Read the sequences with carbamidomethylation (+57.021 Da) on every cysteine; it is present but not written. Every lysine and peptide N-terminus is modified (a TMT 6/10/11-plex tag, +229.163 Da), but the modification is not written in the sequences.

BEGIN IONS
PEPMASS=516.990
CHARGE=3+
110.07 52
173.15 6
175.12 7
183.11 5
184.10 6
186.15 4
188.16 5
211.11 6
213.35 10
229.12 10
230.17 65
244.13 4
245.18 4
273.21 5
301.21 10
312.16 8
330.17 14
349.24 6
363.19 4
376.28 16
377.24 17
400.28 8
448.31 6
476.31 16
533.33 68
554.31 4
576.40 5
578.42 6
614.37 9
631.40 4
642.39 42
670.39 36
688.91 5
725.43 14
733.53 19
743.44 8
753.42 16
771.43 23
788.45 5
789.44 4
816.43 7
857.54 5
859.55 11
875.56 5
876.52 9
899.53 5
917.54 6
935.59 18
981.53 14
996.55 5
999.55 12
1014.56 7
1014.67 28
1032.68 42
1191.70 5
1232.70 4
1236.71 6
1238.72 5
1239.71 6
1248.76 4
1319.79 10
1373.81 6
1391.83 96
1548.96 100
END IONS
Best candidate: AVVDSDKK, 90%
Modified residues: only the fixed ones
Calculated monoisotopic mass: 1547.9491 Da
Share of listed intensity explained: 27%
Bond coverage: 5 of 7
Source protein: Probable ATP-dependent RNA helicase DDX46 (DDX46, Q7L014)
Protein's organism: Homo sapiens
Matched peaks: 230.17 -> whole tag | 273.21 -> a(1) | 301.21 -> b(1) | 376.28 -> y(1) | 400.28 -> b(2) | 614.37 -> b(4) | 733.53 -> y(2) | 816.43 -> b(6) | 935.59 -> y(4) | 1248.76 -> y(7) | 1548.96 -> parent

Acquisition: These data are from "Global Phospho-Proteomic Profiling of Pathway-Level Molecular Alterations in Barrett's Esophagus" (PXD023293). Sample organism: Homo sapiens. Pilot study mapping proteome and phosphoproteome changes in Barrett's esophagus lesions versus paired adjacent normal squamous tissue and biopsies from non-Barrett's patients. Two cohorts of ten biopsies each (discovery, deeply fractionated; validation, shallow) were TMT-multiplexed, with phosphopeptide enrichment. Sample conditions: material: esophageal biopsy; multiplexed: Barrett's esophagus, paired adjacent normal and non-Barrett's control biopsies. Digested with trypsin. Mass spectrometer: Q Exactive HF-X. Processing: isotope clusters collapsed and converted to charge 1; other peaks left as measured.